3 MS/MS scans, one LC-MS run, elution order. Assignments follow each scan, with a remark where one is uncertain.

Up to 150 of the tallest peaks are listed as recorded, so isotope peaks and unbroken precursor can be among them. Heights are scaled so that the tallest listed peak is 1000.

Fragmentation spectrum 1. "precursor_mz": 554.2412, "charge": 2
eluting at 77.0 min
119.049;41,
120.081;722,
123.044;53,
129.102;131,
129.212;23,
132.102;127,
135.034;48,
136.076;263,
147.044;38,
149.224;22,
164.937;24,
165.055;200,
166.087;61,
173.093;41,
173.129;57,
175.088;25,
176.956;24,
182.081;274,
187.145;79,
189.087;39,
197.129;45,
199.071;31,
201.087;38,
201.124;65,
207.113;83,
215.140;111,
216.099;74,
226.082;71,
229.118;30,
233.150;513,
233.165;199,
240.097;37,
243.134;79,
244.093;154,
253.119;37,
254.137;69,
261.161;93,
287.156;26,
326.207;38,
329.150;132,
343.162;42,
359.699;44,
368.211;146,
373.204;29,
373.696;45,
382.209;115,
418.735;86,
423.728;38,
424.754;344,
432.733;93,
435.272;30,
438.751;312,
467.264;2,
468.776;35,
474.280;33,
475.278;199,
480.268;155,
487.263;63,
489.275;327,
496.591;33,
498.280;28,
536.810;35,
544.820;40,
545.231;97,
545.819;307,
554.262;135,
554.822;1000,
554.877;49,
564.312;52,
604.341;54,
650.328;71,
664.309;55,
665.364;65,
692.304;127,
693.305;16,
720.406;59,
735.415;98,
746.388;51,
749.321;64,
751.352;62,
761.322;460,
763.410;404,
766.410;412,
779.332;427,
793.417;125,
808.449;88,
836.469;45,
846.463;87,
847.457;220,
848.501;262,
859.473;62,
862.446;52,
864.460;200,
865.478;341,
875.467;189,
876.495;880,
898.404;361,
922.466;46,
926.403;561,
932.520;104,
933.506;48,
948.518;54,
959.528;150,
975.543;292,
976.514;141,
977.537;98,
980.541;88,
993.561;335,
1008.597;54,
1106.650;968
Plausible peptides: {"REDGSFSFY": 0.75, "another sequence or form": 0.25}
Explained peaks:
Imm-F 120.081
Imm-Y 136.076
y(1) 182.081
y(2) 329.150
b(5) 545.231
a(6) 664.309
b(6) 692.304
b(6) M+1 693.305
b(7)-H2O 761.322
b(7) 779.332
a(8) 898.404
b(8) 926.403
Probable co-eluting peptide: NEVTTEIRF (2+, m/z 554.79): y(1) 166.087, b(2) 244.093, b(3) 343.162, y(3) 435.272, y(4) 564.312, y(5) 665.364, y(6) 766.410, y(7) 865.478

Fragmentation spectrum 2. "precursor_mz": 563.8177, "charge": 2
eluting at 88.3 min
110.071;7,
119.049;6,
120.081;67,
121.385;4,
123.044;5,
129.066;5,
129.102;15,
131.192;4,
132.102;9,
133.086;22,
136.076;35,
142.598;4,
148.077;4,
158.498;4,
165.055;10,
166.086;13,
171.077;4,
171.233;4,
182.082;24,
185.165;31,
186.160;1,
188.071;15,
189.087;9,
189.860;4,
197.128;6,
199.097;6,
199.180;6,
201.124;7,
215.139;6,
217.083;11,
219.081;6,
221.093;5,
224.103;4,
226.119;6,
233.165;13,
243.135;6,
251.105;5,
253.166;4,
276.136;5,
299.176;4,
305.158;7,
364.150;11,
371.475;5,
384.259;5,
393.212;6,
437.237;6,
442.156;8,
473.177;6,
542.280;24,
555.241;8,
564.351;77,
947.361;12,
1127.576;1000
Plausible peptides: none found

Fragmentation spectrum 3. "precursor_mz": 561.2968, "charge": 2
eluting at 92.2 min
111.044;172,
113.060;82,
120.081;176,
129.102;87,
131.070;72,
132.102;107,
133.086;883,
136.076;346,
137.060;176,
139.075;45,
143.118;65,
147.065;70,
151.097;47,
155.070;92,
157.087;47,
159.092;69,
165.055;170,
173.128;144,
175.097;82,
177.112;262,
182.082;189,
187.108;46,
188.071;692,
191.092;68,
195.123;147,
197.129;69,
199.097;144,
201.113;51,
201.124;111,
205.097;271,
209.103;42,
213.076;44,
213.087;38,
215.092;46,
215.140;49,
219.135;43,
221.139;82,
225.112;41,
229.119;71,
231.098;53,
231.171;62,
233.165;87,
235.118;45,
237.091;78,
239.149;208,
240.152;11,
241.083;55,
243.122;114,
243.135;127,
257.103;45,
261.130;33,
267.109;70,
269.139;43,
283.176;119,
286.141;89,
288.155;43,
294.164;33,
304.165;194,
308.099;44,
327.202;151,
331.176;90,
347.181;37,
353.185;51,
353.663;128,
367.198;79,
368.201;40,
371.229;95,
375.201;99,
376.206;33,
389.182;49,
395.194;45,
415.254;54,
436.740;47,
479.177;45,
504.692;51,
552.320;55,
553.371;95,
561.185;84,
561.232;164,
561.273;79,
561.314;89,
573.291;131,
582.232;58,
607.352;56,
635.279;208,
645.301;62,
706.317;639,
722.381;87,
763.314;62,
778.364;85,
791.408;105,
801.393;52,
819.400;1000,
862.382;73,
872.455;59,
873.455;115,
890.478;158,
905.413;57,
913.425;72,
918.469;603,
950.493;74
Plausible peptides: no reliable match

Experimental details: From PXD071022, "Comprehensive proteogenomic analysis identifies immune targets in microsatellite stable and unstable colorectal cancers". The sample derives from Homo sapiens. There was no protease digestion in this experiment. Mass spectrometer: Orbitrap Ascend.